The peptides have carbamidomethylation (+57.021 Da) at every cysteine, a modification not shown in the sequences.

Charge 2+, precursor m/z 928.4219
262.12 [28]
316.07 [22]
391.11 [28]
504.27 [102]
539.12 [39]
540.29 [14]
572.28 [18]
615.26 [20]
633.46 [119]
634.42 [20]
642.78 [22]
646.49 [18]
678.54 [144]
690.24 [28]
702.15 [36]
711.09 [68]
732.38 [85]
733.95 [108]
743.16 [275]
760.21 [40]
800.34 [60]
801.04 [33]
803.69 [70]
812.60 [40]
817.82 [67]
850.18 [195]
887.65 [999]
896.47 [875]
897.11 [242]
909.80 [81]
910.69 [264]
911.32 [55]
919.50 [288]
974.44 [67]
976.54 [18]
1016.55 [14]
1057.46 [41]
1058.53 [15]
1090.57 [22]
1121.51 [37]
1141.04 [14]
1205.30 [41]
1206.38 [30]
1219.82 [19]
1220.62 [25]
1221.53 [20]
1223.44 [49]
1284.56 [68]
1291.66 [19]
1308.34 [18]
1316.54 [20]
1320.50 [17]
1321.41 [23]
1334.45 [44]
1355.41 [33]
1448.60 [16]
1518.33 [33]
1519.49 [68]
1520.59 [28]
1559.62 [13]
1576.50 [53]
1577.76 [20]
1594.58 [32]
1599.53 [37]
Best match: [+42.0106]-DVDEAYM[+15.9949]NKVELESR [0.90]
Monoisotopic mass: 1854.8306 Da
Share of listed intensity explained: 33%
Bond coverage: 12 of 14
Protein's organism: Homo sapiens
Neutral mass: 1854.829 Da
Order taken from the database: N8-K9, S14-R15
Fragment assignments: 262.12 = y2, 391.11 = y3, 504.27 = y4, 633.46 = y5, 732.38 = y6, 974.44 = y8, 1121.51 = y9, 1284.56 = y10, 642.78 = y10(2+), 678.54 = y11(2+), 743.16 = y12(2+), 800.34 = y13(2+), 850.18 = y14(2+), 1223.44 = b10, 1594.58 = b13, 615.26 = y5-H2O, 733.95 = y12-H2O(2+), 1334.45 = b11-H2O, 1448.60 = b12-NH3, 919.50 = precursor-H2O(2+), 634.42 = y5 M+1

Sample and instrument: The sample was prepared from Homo sapiens. Recorded for this sample: strain: MCF-7; material: cells; extract: immunoprecipitate, in-gel trypsin digest. Proteins were subjected to digestion with trypsin. Fragment m/z values are accurate only to about 0.5.